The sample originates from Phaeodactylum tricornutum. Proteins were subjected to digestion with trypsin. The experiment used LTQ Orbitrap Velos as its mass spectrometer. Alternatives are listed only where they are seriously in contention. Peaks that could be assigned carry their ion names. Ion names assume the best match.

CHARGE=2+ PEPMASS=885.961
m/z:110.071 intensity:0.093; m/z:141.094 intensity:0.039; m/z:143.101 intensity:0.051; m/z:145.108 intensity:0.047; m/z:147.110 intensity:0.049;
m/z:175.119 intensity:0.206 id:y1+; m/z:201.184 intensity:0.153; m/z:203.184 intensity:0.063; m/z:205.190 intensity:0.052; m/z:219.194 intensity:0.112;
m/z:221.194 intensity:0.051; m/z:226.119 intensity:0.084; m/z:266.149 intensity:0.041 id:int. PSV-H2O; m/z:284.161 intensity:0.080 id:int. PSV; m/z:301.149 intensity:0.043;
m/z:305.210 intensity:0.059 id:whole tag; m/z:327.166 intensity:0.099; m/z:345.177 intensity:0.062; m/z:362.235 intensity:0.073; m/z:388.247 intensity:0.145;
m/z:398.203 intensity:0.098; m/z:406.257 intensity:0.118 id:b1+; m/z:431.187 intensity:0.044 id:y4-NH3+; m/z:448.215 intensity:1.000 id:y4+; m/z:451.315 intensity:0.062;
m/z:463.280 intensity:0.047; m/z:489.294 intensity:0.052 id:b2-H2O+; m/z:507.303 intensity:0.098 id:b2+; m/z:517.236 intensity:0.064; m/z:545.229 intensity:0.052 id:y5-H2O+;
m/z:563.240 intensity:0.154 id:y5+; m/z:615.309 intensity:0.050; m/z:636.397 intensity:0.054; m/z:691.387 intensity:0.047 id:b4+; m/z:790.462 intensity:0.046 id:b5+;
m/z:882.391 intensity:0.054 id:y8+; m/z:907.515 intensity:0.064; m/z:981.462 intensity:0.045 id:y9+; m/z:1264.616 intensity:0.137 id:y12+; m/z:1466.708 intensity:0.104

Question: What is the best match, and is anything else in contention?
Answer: [iTRAQ8plex]-TTPSVVAFTN[Deamidated]SGER (prob. 0.99)

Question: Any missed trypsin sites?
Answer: Count: 0.